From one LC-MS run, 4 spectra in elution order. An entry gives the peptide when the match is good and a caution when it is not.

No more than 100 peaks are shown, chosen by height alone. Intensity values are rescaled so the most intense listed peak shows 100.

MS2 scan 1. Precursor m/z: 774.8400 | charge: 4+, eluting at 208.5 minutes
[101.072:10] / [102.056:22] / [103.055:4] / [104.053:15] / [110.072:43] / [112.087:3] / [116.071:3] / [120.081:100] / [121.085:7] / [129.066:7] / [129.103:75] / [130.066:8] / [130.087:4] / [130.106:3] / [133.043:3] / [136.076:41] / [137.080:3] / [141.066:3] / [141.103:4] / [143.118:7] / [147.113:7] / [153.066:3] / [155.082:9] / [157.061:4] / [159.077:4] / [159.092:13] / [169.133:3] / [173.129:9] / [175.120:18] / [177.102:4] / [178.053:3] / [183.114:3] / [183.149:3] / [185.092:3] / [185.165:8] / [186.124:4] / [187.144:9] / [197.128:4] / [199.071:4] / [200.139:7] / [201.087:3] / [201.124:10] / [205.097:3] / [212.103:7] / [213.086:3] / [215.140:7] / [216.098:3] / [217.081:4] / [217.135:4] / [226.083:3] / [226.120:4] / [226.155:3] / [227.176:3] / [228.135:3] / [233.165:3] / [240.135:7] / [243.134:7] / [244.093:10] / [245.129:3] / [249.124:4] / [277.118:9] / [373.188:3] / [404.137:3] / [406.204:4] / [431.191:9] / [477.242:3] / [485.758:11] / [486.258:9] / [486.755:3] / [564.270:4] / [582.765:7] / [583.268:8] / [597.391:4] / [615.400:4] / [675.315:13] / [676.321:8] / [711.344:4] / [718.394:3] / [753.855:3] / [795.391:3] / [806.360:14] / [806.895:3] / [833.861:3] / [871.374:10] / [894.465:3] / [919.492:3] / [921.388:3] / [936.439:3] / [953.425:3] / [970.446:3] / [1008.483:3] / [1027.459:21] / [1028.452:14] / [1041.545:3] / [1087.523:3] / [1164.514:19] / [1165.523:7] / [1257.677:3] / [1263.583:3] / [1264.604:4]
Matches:
  MPFGELMFESSSSC[Carbamidomethyl]GWVHGVC[Carbamidomethyl]FSASGSR: 90%
Precursor error: +8.9 ppm
Order taken from the database: M1-L6, E9-S13, G15-W16, S25-S27
Fragment assignments:
y1 175.120
y4 406.204
y5 477.242
y6 564.270
y7 711.344
y8 871.374
y9 970.446
y10 1027.459
y11 1164.514
y11^2 582.765
y12 1263.583
y14^2 753.855
y15^2 833.861
b6 675.315
b7 806.360
b8 953.425
y2-NH3 245.129
internal ASG 216.098
internal C[Carbamidomethyl]GW 404.137
internal PFGE 431.191
imm(E) 102.056
imm(M) 104.053
imm(H) 110.072
imm(R-NH3) 112.087
imm(F) 120.081
imm(C(cam)) 133.043
imm(W) 159.092
imm(F) 13C 121.085
y11^2 13C 583.268
b6 13C 676.321
y11 13C 1165.523

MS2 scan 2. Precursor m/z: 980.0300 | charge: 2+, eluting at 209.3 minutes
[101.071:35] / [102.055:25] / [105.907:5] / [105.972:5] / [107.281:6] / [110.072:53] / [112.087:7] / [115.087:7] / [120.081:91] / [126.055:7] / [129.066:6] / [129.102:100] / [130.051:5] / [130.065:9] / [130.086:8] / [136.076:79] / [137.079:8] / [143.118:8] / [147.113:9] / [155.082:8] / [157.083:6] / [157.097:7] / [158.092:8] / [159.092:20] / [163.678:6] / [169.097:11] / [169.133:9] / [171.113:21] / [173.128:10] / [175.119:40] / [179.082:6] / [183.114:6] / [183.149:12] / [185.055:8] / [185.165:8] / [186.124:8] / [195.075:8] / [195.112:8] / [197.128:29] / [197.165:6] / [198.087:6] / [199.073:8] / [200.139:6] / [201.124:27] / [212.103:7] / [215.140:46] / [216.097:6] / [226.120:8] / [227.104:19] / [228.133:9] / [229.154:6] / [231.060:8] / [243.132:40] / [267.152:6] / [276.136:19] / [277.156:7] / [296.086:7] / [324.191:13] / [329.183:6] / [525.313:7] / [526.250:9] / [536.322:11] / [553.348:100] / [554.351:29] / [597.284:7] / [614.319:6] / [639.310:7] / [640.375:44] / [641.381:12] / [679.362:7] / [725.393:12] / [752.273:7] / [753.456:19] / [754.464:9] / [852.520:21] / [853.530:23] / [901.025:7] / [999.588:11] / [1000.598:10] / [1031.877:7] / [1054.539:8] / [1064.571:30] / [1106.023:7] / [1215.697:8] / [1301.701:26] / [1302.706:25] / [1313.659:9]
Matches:
  ELVSDLSSQFVISPPALR isolated at M+1: 90%
Order taken from the database: E1-L2, V3-L6, S7-Q9, P14-L17
Fragment assignments:
y1 175.119
y5 553.348
y6 640.375
y7 753.456
y8 852.520
y9 999.588
y12 1301.701
b2 243.132
y1-NH3 158.092
y5-NH3 536.322
b3-H2O 324.191
b5-H2O 526.250
a1 102.055
a2 215.140
imm(Q) 101.071
imm(R-NH3) 112.087
imm(F) 120.081
y5 13C 554.351
y6 13C 641.381
y7 13C 754.464
y8 13C 853.530
y9 13C 1000.598
y12 13C 1302.706

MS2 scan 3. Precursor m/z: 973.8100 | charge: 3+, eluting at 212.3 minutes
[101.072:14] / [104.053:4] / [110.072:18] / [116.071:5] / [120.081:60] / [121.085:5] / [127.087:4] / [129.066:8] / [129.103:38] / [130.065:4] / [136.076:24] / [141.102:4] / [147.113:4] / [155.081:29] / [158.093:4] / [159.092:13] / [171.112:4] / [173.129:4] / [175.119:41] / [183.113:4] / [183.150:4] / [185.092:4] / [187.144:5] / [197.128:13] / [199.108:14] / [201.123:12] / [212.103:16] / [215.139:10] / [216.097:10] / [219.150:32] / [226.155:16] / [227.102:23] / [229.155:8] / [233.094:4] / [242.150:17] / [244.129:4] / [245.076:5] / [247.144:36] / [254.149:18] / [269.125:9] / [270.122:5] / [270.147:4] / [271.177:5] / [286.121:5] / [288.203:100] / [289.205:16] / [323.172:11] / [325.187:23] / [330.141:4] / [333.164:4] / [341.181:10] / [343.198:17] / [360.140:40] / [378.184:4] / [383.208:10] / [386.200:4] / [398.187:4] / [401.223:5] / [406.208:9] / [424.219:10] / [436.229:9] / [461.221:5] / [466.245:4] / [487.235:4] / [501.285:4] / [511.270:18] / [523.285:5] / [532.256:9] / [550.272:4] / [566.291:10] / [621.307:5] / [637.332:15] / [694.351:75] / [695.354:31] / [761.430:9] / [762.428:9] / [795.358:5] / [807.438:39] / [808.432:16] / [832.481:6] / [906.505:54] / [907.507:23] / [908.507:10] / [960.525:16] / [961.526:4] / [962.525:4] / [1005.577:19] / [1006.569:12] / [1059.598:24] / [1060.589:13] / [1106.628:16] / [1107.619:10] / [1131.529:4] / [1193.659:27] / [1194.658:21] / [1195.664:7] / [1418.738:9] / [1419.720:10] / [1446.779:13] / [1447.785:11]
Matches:
  FVMTAASC[Carbamidomethyl]FQSQNPGVSTVVLGAYDLR isolated at M+1: 80%
  something else: 20%
Fragment assignments:
y1 175.119
y2 288.203
y4 566.291
y5 637.332
y6 694.351
y7 807.438
y8 906.505
y9 1005.577
y10 1106.628
y11 1193.659
y14 1446.779
b2 247.144
b3 378.184
b5 550.272
b6 621.307
y1-NH3 158.093
y2-NH3 271.177
y3-NH3 386.200
b4-H2O 461.221
b5-H2O 532.256
a2 219.150
internal PG-CO 127.087
internal GA 129.066
internal PG 155.081
internal LG 171.112
internal TV-CO 173.129
internal TV-H2O 183.113
internal TV 201.123
internal NP 212.103
internal QS 216.097
internal MT 233.094
internal LGA 242.150
internal TAA 244.129
internal PGV 254.149
internal NPG 269.125
internal SQN 330.141
internal PGVS 341.181
imm(Q) 101.072
imm(M) 104.053
imm(F) 120.081
imm(Y) 136.076
imm(F) 13C 121.085
y2 13C 289.205
y6 13C 695.354
y8 13C 907.507
y8 13C2 908.507
y11 13C 1194.658
y11 13C2 1195.664
y14 13C 1447.785

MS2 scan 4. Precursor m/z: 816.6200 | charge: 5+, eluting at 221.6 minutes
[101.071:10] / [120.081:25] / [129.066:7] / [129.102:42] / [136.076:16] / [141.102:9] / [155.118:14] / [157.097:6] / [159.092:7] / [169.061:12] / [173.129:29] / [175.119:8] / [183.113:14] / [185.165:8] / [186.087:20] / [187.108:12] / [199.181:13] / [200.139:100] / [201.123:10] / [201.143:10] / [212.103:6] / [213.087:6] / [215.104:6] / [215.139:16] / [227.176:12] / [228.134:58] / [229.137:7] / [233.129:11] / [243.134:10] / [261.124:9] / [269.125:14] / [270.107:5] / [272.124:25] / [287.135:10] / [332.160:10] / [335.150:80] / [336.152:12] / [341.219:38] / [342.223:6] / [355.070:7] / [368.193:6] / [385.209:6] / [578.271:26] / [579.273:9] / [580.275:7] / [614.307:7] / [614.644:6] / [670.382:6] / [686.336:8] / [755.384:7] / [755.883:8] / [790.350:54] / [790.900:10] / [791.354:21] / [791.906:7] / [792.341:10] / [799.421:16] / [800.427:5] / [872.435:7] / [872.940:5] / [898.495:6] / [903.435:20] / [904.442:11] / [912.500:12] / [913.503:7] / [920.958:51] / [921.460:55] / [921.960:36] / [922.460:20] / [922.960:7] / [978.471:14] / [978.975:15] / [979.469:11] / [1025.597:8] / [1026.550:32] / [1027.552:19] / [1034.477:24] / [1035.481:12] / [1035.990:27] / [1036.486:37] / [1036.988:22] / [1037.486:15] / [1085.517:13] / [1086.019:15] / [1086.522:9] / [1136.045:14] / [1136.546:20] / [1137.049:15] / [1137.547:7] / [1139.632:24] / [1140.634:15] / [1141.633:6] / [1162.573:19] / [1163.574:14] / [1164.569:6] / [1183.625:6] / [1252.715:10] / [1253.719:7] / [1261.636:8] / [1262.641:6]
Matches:
  NIILEEGKEILVGDVGQTVDDPYATFVKMLPDKDC[Carbamidomethyl]R isolated at M+1: 85%
  something else: 15%
Order taken from the database: N1-I2, L4-E9, V12-Q17, T25-F26, P31-D32, K33-D34
Fragment assignments:
y1 175.119
y2 335.150
y4 578.271
y6 790.350
y7 903.435
y8 1034.477
y9 1162.573
y10 1261.636
y12^2 755.384
y13^2 790.900
y14^2 872.435
y15^2 920.958
y15^3 614.307
y16^2 978.471
y17^2 1035.990
y18^2 1085.517
y19^2 1136.045
b2 228.134
b3 341.219
b9 1026.550
b10 1139.632
b11 1252.715
a2 200.139
internal VG-CO 129.102
internal VG 157.097
internal TV-CO 173.129
internal TV-H2O 183.113
internal GQ 186.087
internal DV-CO 187.108
internal II-CO 199.181
internal TV 201.123
internal DP 213.087
internal DV 215.104
internal LE-CO 215.139
internal II 227.176
internal PY-CO 233.129
internal LE 243.134
internal PY 261.124
internal GQT-H2O 269.125
internal VGD 272.124
internal GQT 287.135
internal PYA 332.160
internal LVGD 385.209
internal PYATF 580.275
imm(Q) 101.071
imm(F) 120.081
imm(Y) 136.076
a2 13C 201.143
b2 13C 229.137
y2 13C 336.152
b3 13C 342.223
y4 13C 579.273
y15^3 13C 614.644
y12^2 13C 755.883
y6 13C 791.354
y14^2 13C 872.940
y7 13C 904.442
y15^2 13C 921.460
y15^2 13C2 921.960
y15^2 13C3 922.460
y16^2 13C 978.975
y16^2 13C2 979.469
b9 13C 1027.552
y8 13C 1035.481
y17^2 13C 1036.486
y17^2 13C2 1036.988
y17^2 13C3 1037.486
y18^2 13C 1086.019
y18^2 13C2 1086.522
y19^2 13C 1136.546
y19^2 13C2 1137.049
y19^2 13C3 1137.547
b10 13C 1140.634
b10 13C2 1141.633
y9 13C 1163.574
y9 13C2 1164.569
b11 13C 1253.719
y10 13C 1262.641

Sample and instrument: organism=Homo sapiens. Proteins were cut into peptides with trypsin. Tandem mass spectra were obtained by HCD.